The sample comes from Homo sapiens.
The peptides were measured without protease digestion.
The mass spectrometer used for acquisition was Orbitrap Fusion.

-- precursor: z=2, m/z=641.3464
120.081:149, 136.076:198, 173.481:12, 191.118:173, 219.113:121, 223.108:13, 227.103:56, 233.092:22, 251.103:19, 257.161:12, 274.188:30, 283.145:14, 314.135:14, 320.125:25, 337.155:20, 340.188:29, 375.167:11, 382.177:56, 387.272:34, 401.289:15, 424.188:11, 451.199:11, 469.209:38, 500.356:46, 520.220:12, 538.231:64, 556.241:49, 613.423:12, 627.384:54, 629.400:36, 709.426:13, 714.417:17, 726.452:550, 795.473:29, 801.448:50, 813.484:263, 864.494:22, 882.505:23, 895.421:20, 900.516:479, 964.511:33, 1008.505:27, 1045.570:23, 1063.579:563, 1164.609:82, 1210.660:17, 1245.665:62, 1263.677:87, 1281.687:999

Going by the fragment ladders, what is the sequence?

With a charge of 2+, the precursor at m/z 641.3464 amounts to 1280.678 Da as a neutral molecule.

y-ion series, C-terminus onward, starting at 19.018 (water plus a proton):
y2 274.188: +255.170 = a gap consistent with R + V
y3 387.272: +113.084 = L/I
y4 500.356: +113.084 = L/I
y5 629.400: +129.044 = E
y6 726.452: +97.052 = P
y7 813.484: +87.032 = S
y8 900.516: +87.032 = S
y9 1063.579: +163.063 = Y
y10 1210.660: +147.081 = F
MH+ - last y ion: 71.03 = A

b ions read from the N-terminal end; the starting point is a proton (1.007):
b2 219.113: +218.106 = a gap consistent with A + F
b3 382.177: +163.064 = Y
b4 469.209: +87.032 = S
b5 556.241: +87.032 = S
b ion 895.421: +339.180 = an open gap
b ion 1008.505: +113.084 = L/I
b ion 1164.609: +156.104 = R
Subtract the last b ion from the whole peptide (MH+, less water): 99.07 = V

The spectrum matches AFYSSPEILRV, whose calculated mass is 1280.676 Da. Note that the steps do not separate L from I.

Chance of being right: 99%
Annotation: y2 at 274.188, y3 at 387.272, y4 at 500.356, y5 at 629.400, y6 at 726.452, y7 at 813.484, y8 at 900.516, y9 at 1063.579, y10 at 1210.660, b2 at 219.113, b3 at 382.177, b4 at 469.209, b5 at 556.241, b8 at 895.421, b9 at 1008.505, b10 at 1164.609, y2-17 at 257.161, y6-17 at 709.426, y7-18 at 795.473, y8-18 at 882.505, y9-18 at 1045.570, b4-18 at 451.199, b5-18 at 538.231, a2 at 191.118, prec at 1281.687, int. YS-28 at 223.108, int. PE at 227.103, int. YS-18 at 233.092, int. YS at 251.103, int. SPE at 314.135, int. PEI at 340.188, imm(F) at 120.081, imm(Y) at 136.076